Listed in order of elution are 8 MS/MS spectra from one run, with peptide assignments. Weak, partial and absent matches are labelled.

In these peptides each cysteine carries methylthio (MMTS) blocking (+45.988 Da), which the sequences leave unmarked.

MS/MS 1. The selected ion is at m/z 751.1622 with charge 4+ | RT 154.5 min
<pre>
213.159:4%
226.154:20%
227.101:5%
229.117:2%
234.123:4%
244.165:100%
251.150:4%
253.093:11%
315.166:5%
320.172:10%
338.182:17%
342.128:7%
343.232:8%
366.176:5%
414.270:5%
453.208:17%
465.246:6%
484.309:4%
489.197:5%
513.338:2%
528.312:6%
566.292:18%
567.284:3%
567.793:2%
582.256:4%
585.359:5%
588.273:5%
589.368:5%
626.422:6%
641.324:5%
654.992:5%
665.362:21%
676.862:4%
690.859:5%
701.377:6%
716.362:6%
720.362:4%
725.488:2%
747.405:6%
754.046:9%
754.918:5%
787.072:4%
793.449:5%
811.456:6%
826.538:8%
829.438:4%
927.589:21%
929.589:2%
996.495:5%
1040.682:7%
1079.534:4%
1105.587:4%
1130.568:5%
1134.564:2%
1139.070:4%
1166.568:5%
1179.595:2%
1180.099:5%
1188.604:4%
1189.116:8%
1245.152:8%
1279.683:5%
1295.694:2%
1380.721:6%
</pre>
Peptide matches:
1) SLHDIVKPEDFVLN(+0.98)SEHLTTVLVAVPK	high
Chemical formula: C137H221N33O42; Explained intensity: 78%; Organism: Saccharomyces cerevisiae; Residues whose order the peaks leave open: S1-H3, P8-D10, N14-E16, H17-L18, P26-K27
Labelled peaks:
<pre>
213.159:4% "int. IV"
226.154:20% "y2-18"
227.101:5% "int. PE"
229.117:2% "int. DI"
234.123:4% "unassigned"
244.165:100% "y2"
251.150:4% "int. LH"
253.093:11% "int. HD"
315.166:5% "unassigned"
320.172:10% "b3-18"
338.182:17% "b3"
342.128:7% "int. PED"
343.232:8% "y3"
366.176:5% "int. LHD"
414.270:5% "y4"
453.208:17% "b4"
465.246:6% "int. HDIV"
484.309:4% "unassigned"
489.197:5% "int. PEDF"
513.338:2% "y5"
528.312:6% "unassigned"
566.292:18% "b5"
567.284:3% "unassigned"
567.793:2% "b10^2"
582.256:4% "unassigned"
585.359:5% "unassigned"
588.273:5% "unassigned"
589.368:5% "y11^2"
626.422:6% "y6"
641.324:5% "b11^2"
654.992:5% "unassigned"
665.362:21% "b6"
676.862:4% "unassigned"
690.859:5% "b12^2"
701.377:6% "unassigned"
716.362:6% "unassigned"
720.362:4% "unassigned"
725.488:2% "y7"
747.405:6% "b13^2"
754.046:9% "unassigned"
754.918:5% "y14^2"
787.072:4% "unassigned"
793.449:5% "b7"
811.456:6% "y15^2"
826.538:8% "y8"
829.438:4% "unassigned"
927.589:21% "y9"
929.589:2% "unassigned"
996.495:5% "unassigned"
1040.682:7% "unassigned"
1079.534:4% "b19-18^2"
1105.587:4% "unassigned"
1130.568:5% "b20-17^2"
1134.564:2% "unassigned"
1139.070:4% "b20^2"
1166.568:5% "unassigned"
1179.595:2% "b21-18^2"
1180.099:5% "b21-17^2"
1188.604:4% "b21^2"
1189.116:8% "b21^2 M+1"
1245.152:8% "b22^2"
1279.683:5% "unassigned"
1295.694:2% "unassigned"
1380.721:6% "b12"
</pre>

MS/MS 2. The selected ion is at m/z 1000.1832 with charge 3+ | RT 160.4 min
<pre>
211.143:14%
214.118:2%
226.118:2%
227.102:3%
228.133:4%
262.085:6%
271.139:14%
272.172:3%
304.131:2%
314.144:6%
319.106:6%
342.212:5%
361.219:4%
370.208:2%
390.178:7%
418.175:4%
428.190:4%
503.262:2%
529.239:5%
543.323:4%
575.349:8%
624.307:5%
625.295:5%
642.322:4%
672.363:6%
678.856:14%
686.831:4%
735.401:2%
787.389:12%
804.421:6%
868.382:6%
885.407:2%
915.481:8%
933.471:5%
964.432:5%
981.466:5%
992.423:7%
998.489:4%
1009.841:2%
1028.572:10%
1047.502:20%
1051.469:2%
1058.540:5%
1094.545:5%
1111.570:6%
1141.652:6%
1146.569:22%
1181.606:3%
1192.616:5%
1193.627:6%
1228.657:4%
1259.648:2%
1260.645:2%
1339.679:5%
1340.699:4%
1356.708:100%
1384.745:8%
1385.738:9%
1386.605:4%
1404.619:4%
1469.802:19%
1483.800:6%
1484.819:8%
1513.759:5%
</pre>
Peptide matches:
1) NAQNTINELLNM(+15.99)GVIPIVNENDTLSVR selected as M+1	very high
Chemical formula: C126H213N37O45S; Explained intensity: 67%; Organism: Saccharomyces cerevisiae; Residues whose order the peaks leave open: N1-Q3, N7-E8, N11-V14, N21-D22, T23-L24, S25-R27
Labelled peaks:
<pre>
211.143:14% "int. IP"
214.118:2% "int. VN"
226.118:2% "unassigned"
227.102:3% "unassigned"
228.133:4% "int. IN"
262.085:6% "int. NM(+15.99)"
271.139:14% "unassigned"
272.172:3% "unassigned"
304.131:2% "int. M(+15.99)GV"
314.144:6% "b3"
319.106:6% "int. NM(+15.99)G"
342.212:5% "unassigned"
361.219:4% "y3"
370.208:2% "unassigned"
390.178:7% "unassigned"
418.175:4% "int. NM(+15.99)GV"
428.190:4% "b4"
503.262:2% "unassigned"
529.239:5% "b5"
543.323:4% "unassigned"
575.349:8% "y5"
624.307:5% "b6-18"
625.295:5% "b6-17"
642.322:4% "b6"
672.363:6% "y6-18"
678.856:14% "y12^2"
686.831:4% "unassigned"
735.401:2% "y13^2"
787.389:12% "y7-17"
804.421:6% "y7"
868.382:6% "b8-17"
885.407:2% "b8"
915.481:8% "unassigned"
933.471:5% "y8"
964.432:5% "unassigned"
981.466:5% "b9-17"
992.423:7% "unassigned"
998.489:4% "b9"
1009.841:2% "unassigned"
1028.572:10% "unassigned"
1047.502:20% "y9"
1051.469:2% "unassigned"
1058.540:5% "unassigned"
1094.545:5% "b10-17"
1111.570:6% "b10"
1141.652:6% "unassigned"
1146.569:22% "y10"
1181.606:3% "unassigned"
1192.616:5% "unassigned"
1193.627:6% "unassigned"
1228.657:4% "unassigned"
1259.648:2% "y11"
1260.645:2% "y11 M+1"
1339.679:5% "y12-17"
1340.699:4% "unassigned"
1356.708:100% "y12"
1384.745:8% "unassigned"
1385.738:9% "unassigned"
1386.605:4% "unassigned"
1404.619:4% "unassigned"
1469.802:19% "y13"
1483.800:6% "unassigned"
1484.819:8% "unassigned"
1513.759:5% "unassigned"
</pre>

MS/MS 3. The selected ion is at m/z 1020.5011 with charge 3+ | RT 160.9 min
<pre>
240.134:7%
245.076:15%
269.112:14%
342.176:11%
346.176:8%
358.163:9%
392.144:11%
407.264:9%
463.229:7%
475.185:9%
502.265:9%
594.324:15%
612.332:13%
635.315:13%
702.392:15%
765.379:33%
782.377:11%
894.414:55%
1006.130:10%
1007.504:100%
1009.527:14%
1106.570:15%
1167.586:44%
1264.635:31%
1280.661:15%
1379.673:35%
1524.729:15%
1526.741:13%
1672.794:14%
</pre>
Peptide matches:
1) GLTTGSLPTFIDAGSNFDGTVIEEDNFLK selected as M+1	high
Chemical formula: C136H208N32O48; Explained intensity: 57%; Organism: Saccharomyces cerevisiae; Residues whose order the peaks leave open: G1-N16, G19-T20, E24-N26, F27-K29
Labelled peaks:
<pre>
240.134:7% "unassigned"
245.076:15% "int. ED"
269.112:14% "unassigned"
342.176:11% "unassigned"
346.176:8% "int. PTF"
358.163:9% "unassigned"
392.144:11% "unassigned"
407.264:9% "y3"
463.229:7% "unassigned"
475.185:9% "unassigned"
502.265:9% "unassigned"
594.324:15% "unassigned"
612.332:13% "b7-18"
635.315:13% "unassigned"
702.392:15% "unassigned"
765.379:33% "y6"
782.377:11% "unassigned"
894.414:55% "y7"
1006.130:10% "unassigned"
1007.504:100% "y8"
1009.527:14% "unassigned"
1106.570:15% "y9"
1167.586:44% "unassigned"
1264.635:31% "y11"
1280.661:15% "unassigned"
1379.673:35% "y12"
1524.729:15% "unassigned"
1526.741:13% "y13"
1672.794:14% "unassigned"
</pre>

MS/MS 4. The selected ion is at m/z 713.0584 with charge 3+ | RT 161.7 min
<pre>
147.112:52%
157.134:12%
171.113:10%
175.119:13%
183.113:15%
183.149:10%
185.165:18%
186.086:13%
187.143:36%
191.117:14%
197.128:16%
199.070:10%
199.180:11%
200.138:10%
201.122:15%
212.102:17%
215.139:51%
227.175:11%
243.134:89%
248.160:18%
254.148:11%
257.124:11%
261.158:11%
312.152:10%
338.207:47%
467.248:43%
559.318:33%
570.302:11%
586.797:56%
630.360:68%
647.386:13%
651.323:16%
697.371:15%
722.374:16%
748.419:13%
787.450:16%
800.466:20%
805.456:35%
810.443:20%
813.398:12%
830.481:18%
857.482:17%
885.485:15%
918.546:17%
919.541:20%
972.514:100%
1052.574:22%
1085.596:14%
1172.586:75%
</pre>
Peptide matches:
1) WPATLQILEIN(+0.98)GGLASSLPR	high
Chemical formula: C97H157N25O29; Explained intensity: 26%; Organism: Saccharomyces cerevisiae; Residues whose order the peaks leave open: W1-Q6, L8-E9, G13-L14, S16-P19
Labelled peaks:
<pre>
147.112:52% "unassigned"
157.134:12% "unassigned"
171.113:10% "unassigned"
175.119:13% "y1"
183.113:15% "unassigned"
183.149:10% "unassigned"
185.165:18% "unassigned"
186.086:13% "unassigned"
187.143:36% "unassigned"
191.117:14% "unassigned"
197.128:16% "unassigned"
199.070:10% "unassigned"
199.180:11% "unassigned"
200.138:10% "unassigned"
201.122:15% "unassigned"
212.102:17% "unassigned"
215.139:51% "unassigned"
227.175:11% "unassigned"
243.134:89% "unassigned"
248.160:18% "unassigned"
254.148:11% "unassigned"
257.124:11% "unassigned"
261.158:11% "unassigned"
312.152:10% "unassigned"
338.207:47% "unassigned"
467.248:43% "unassigned"
559.318:33% "y5"
570.302:11% "unassigned"
586.797:56% "unassigned"
630.360:68% "y6"
647.386:13% "unassigned"
651.323:16% "unassigned"
697.371:15% "b6"
722.374:16% "unassigned"
748.419:13% "unassigned"
787.450:16% "unassigned"
800.466:20% "y8"
805.456:35% "unassigned"
810.443:20% "b7"
813.398:12% "unassigned"
830.481:18% "unassigned"
857.482:17% "y9"
885.485:15% "unassigned"
918.546:17% "unassigned"
919.541:20% "unassigned"
972.514:100% "y10"
1052.574:22% "b9"
1085.596:14% "y11"
1172.586:75% "unassigned"
</pre>

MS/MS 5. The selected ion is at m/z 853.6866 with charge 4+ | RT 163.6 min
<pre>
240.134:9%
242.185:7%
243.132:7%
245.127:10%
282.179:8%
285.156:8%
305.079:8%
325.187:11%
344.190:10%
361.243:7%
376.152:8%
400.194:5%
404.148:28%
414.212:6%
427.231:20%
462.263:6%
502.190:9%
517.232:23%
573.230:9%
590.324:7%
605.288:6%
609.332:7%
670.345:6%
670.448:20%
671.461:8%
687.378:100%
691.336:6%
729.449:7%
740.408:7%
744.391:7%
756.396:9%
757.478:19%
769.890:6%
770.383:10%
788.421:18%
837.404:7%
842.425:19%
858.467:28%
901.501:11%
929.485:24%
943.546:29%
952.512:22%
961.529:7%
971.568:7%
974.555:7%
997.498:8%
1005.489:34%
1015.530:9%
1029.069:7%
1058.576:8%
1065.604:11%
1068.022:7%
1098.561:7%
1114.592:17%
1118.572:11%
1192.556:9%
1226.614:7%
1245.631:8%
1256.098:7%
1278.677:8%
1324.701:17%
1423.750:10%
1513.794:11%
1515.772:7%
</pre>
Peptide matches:
1) Q(+0.98)QFDAIFDSLDKQHAGSLSSAVLVPFFLSSR	very low
2) QQFDAIFDSLDKQHAGSLSSAVLVPFFLSSR selected as M+1	very low
3) QQFDAIFDSLDKQ(+0.98)HAGSLSSAVLVPFFLSSR	very low
4) QQ(+0.98)FDAIFDSLDKQHAGSLSSAVLVPFFLSSR	very low
Labelled peaks (best match):
<pre>
240.134:9% "unassigned"
242.185:7% "unassigned"
243.132:7% "unassigned"
245.127:10% "y2-17"
282.179:8% "unassigned"
285.156:8% "unassigned"
305.079:8% "unassigned"
325.187:11% "unassigned"
344.190:10% "unassigned"
361.243:7% "unassigned"
376.152:8% "unassigned"
400.194:5% "unassigned"
404.148:28% "unassigned"
414.212:6% "unassigned"
427.231:20% "y7^2"
462.263:6% "y4"
502.190:9% "b4-18"
517.232:23% "unassigned"
573.230:9% "b5-18"
590.324:7% "unassigned"
605.288:6% "unassigned"
609.332:7% "y5"
670.345:6% "unassigned"
670.448:20% "unassigned"
671.461:8% "unassigned"
687.378:100% "unassigned"
691.336:6% "unassigned"
729.449:7% "unassigned"
740.408:7% "unassigned"
744.391:7% "unassigned"
756.396:9% "y6"
757.478:19% "unassigned"
769.890:6% "unassigned"
770.383:10% "unassigned"
788.421:18% "unassigned"
837.404:7% "unassigned"
842.425:19% "unassigned"
858.467:28% "unassigned"
901.501:11% "unassigned"
929.485:24% "y18-17^2"
943.546:29% "unassigned"
952.512:22% "y8"
961.529:7% "unassigned"
971.568:7% "unassigned"
974.555:7% "unassigned"
997.498:8% "unassigned"
1005.489:34% "unassigned"
1015.530:9% "unassigned"
1029.069:7% "unassigned"
1058.576:8% "unassigned"
1065.604:11% "y9"
1068.022:7% "unassigned"
1098.561:7% "unassigned"
1114.592:17% "y21-18^2"
1118.572:11% "unassigned"
1192.556:9% "unassigned"
1226.614:7% "unassigned"
1245.631:8% "unassigned"
1256.098:7% "unassigned"
1278.677:8% "unassigned"
1324.701:17% "unassigned"
1423.750:10% "unassigned"
1513.794:11% "unassigned"
1515.772:7% "unassigned"
</pre>

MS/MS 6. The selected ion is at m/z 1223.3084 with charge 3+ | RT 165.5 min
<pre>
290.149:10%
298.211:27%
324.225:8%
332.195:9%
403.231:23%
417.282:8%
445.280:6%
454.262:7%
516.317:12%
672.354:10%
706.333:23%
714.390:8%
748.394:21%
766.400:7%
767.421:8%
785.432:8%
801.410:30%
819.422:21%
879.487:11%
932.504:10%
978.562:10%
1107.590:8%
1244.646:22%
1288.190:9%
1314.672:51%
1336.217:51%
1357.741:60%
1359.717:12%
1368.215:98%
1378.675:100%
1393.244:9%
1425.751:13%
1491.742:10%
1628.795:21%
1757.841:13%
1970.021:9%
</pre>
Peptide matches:
1) LLAFASSELPPSQVASVIVEHIPAM(+15.99)LQSANVFER selected as M+1	high
Chemical formula: C165H264N42O50S; Explained intensity: 67%; Organism: Saccharomyces cerevisiae; Residues whose order the peaks leave open: L1-A3, S6-E8, P10-V17, I18-V19, P23-R34
Labelled peaks:
<pre>
290.149:10% "int. AFA"
298.211:27% "b3"
324.225:8% "unassigned"
332.195:9% "int. LAF"
403.231:23% "int. LAFA"
417.282:8% "a4"
445.280:6% "b4"
454.262:7% "unassigned"
516.317:12% "b5"
672.354:10% "unassigned"
706.333:23% "unassigned"
714.390:8% "unassigned"
748.394:21% "unassigned"
766.400:7% "unassigned"
767.421:8% "unassigned"
785.432:8% "unassigned"
801.410:30% "b8-18"
819.422:21% "b8"
879.487:11% "unassigned"
932.504:10% "b9"
978.562:10% "unassigned"
1107.590:8% "unassigned"
1244.646:22% "unassigned"
1288.190:9% "unassigned"
1314.672:51% "y12-64"
1336.217:51% "y25-64^2"
1357.741:60% "unassigned"
1359.717:12% "unassigned"
1368.215:98% "y25^2"
1378.675:100% "y12"
1393.244:9% "unassigned"
1425.751:13% "unassigned"
1491.742:10% "y13"
1628.795:21% "y14"
1757.841:13% "y15"
1970.021:9% "y17"
</pre>

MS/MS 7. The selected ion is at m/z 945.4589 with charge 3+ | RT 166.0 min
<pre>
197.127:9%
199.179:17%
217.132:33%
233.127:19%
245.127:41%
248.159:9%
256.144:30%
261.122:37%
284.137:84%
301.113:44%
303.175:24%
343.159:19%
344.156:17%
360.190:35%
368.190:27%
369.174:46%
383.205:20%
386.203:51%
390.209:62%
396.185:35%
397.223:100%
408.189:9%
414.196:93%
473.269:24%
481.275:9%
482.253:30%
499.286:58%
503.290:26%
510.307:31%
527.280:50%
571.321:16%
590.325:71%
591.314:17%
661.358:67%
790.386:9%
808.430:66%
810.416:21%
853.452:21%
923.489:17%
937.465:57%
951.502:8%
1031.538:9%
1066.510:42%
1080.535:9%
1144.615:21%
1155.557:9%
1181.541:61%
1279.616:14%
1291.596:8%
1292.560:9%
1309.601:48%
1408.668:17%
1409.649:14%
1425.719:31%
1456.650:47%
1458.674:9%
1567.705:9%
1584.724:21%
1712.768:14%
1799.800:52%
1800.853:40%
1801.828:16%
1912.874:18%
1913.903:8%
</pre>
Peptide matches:
1) FPYPWVFLN(+0.98)DEPFTEEFKEAVTK	low
2) FPYPWVFLNDEPFTEEFKEAVTK selected as M+1	very low
Labelled peaks (best match):
<pre>
197.127:9% "unassigned"
199.179:17% "unassigned"
217.132:33% "a2"
233.127:19% "unassigned"
245.127:41% "b2"
248.159:9% "y2"
256.144:30% "unassigned"
261.122:37% "unassigned"
284.137:84% "unassigned"
301.113:44% "unassigned"
303.175:24% "unassigned"
343.159:19% "unassigned"
344.156:17% "unassigned"
360.190:35% "unassigned"
368.190:27% "unassigned"
369.174:46% "unassigned"
383.205:20% "unassigned"
386.203:51% "unassigned"
390.209:62% "unassigned"
396.185:35% "unassigned"
397.223:100% "unassigned"
408.189:9% "b3"
414.196:93% "unassigned"
473.269:24% "unassigned"
481.275:9% "unassigned"
482.253:30% "unassigned"
499.286:58% "unassigned"
503.290:26% "unassigned"
510.307:31% "unassigned"
527.280:50% "unassigned"
571.321:16% "unassigned"
590.325:71% "unassigned"
591.314:17% "unassigned"
661.358:67% "unassigned"
790.386:9% "b6"
808.430:66% "unassigned"
810.416:21% "unassigned"
853.452:21% "unassigned"
923.489:17% "unassigned"
937.465:57% "b7"
951.502:8% "y8"
1031.538:9% "unassigned"
1066.510:42% "unassigned"
1080.535:9% "y9"
1144.615:21% "unassigned"
1155.557:9% "unassigned"
1181.541:61% "unassigned"
1279.616:14% "unassigned"
1291.596:8% "unassigned"
1292.560:9% "unassigned"
1309.601:48% "unassigned"
1408.668:17% "unassigned"
1409.649:14% "b11"
1425.719:31% "y12"
1456.650:47% "unassigned"
1458.674:9% "unassigned"
1567.705:9% "unassigned"
1584.724:21% "unassigned"
1712.768:14% "unassigned"
1799.800:52% "unassigned"
1800.853:40% "unassigned"
1801.828:16% "unassigned"
1912.874:18% "unassigned"
1913.903:8% "unassigned"
</pre>

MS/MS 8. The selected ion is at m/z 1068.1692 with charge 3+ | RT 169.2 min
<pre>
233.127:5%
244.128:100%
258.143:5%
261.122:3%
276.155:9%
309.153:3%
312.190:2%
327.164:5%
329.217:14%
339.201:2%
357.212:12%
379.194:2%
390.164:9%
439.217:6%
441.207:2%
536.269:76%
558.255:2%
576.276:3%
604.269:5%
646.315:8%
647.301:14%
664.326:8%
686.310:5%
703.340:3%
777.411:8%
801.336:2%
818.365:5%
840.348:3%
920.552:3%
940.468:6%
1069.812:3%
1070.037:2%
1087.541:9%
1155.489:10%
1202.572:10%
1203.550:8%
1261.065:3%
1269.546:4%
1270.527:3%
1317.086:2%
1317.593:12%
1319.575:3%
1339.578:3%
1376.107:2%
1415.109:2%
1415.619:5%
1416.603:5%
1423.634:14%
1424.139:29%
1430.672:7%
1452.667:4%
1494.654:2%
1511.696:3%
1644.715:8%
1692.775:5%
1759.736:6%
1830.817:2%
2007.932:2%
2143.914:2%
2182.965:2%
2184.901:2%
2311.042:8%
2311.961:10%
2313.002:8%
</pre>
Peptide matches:
1) TAALPTQNYVDSIDNFLDDFYLQPYEK + a sodium ion in place of a proton (+21.982 Da) (site open)	high
Organism: Saccharomyces cerevisiae
Labelled peaks:
<pre>
233.127:5% "int. PY-28"
244.128:100% "b3"
258.143:5% "y2-18"
261.122:3% "int. PY"
276.155:9% "y2"
309.153:3% "int. PTQ-18"
312.190:2% "int. LPT"
327.164:5% "int. PTQ"
329.217:14% "a4"
339.201:2% "b4-18"
357.212:12% "b4"
379.194:2% "unassigned"
390.164:9% "int. PYE"
439.217:6% "y3"
441.207:2% "int. PTQN"
536.269:76% "y4"
558.255:2% "unassigned"
576.276:3% "unassigned"
604.269:5% "int. PTQNY"
646.315:8% "y5-18"
647.301:14% "y5-17"
664.326:8% "y5"
686.310:5% "unassigned"
703.340:3% "int. PTQNYV"
777.411:8% "y6"
801.336:2% "unassigned"
818.365:5% "unassigned"
840.348:3% "unassigned"
920.552:3% "unassigned"
940.468:6% "y7"
1069.812:3% "unassigned"
1070.037:2% "unassigned"
1087.541:9% "y8"
1155.489:10% "unassigned"
1202.572:10% "y9"
1203.550:8% "y19^2"
1261.065:3% "unassigned"
1269.546:4% "unassigned"
1270.527:3% "unassigned"
1317.086:2% "unassigned"
1317.593:12% "y10"
1319.575:3% "unassigned"
1339.578:3% "unassigned"
1376.107:2% "unassigned"
1415.109:2% "y23-17^2"
1415.619:5% "y23-17^2 M+1"
1416.603:5% "unassigned"
1423.634:14% "y23^2"
1424.139:29% "y23^2 M+1"
1430.672:7% "y11"
1452.667:4% "unassigned"
1494.654:2% "b14-17"
1511.696:3% "b14"
1644.715:8% "unassigned"
1692.775:5% "unassigned"
1759.736:6% "unassigned"
1830.817:2% "unassigned"
2007.932:2% "unassigned"
2143.914:2% "y17"
2182.965:2% "unassigned"
2184.901:2% "unassigned"
2311.042:8% "unassigned"
2311.961:10% "unassigned"
2313.002:8% "unassigned"
</pre>

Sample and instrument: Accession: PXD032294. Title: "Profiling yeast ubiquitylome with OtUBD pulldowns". The specimen is from Saccharomyces cerevisiae. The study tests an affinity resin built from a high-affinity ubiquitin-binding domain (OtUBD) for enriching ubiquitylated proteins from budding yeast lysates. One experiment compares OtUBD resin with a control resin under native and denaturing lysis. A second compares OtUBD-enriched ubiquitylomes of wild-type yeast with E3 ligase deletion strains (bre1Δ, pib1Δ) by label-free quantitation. Yeast grown in YPD to mid-log phase and lysed by cryogrinding with NEM. Lysate was native or urea-denatured, then pulled down with OtUBD or control resin and eluted with glycine pH 2.5. Proteins were MMTS-alkylated, trypsin-digested and analysed by LC-MS/MS on a Q Exactive. Protease: trypsin. The instrument used was Q Exactive.